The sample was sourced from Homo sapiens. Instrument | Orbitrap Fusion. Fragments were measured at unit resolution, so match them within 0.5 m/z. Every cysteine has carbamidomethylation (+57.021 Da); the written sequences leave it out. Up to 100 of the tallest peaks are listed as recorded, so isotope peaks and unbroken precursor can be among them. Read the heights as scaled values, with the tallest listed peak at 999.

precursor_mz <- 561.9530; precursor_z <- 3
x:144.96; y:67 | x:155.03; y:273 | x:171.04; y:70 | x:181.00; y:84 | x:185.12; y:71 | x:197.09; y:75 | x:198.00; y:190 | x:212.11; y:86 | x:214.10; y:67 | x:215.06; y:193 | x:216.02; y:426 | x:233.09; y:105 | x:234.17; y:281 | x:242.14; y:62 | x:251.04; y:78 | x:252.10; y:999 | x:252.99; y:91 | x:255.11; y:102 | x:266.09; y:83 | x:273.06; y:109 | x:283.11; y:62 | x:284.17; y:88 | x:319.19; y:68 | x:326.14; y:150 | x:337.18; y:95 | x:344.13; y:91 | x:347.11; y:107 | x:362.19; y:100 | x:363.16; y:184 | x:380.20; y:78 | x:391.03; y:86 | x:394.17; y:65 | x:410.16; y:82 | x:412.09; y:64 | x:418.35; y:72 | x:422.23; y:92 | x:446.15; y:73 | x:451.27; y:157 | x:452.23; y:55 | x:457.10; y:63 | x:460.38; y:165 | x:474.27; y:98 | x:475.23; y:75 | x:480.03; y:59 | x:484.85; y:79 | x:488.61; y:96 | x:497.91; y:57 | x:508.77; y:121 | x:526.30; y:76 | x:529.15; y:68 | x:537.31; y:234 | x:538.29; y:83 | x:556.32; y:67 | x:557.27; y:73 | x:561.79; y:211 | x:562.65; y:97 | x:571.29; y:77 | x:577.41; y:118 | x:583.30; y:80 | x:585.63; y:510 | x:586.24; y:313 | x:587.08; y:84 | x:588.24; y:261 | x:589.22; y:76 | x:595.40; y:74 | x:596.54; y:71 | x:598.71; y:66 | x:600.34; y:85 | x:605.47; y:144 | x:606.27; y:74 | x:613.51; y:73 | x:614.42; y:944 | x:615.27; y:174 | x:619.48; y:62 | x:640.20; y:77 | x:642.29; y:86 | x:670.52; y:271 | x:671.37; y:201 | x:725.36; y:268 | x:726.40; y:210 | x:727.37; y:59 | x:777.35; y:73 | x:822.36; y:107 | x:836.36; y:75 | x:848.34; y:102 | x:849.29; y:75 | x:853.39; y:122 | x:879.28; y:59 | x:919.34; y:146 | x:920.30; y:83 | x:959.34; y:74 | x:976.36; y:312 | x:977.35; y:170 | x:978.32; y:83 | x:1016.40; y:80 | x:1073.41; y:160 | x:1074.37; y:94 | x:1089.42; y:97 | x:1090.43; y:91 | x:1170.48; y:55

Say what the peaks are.
y1 +K(+8.01)	155.03
y2 +P	252.10
y3 +Q	380.20
y4 +A	451.27
y5 +H	588.24
y6 +H	725.36
y7 +Q	853.39
y8 +Y	1016.40
y8++	508.77
y9 +G	1073.41
y9++	537.31
y10 +P	1170.48
y10++	585.63
y11++ +G	614.42
b3 +AGS	216.02
b4 +Q	344.13
b5 +L	457.10
b10	959.34
y3-H2O	362.19
y5-NH3	571.29
y7-NH3	836.36
b3-H2O	198.00
a7	583.30
y3-NH3 or y6++	363.16
y4 iso1	452.23
y5 iso1	589.22
y9 iso1	1074.37

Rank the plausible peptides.
#1 AGSQLGPGYQHHAQPK(+8.01): 99%

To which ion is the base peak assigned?
What appears at m/z 252.10 is y2, namely the last 2 residues (PK), charge 1+.

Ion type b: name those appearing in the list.
b3, b4, b5 and b10.

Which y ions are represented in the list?
y1, y2, y3, y4, y5, y6, y7, y8, y9, y10 and y11.

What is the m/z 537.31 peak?
The peak at m/z 537.31 is assigned to y9++, which represents the last 9 residues (GYQHHAQPK), charge 2+.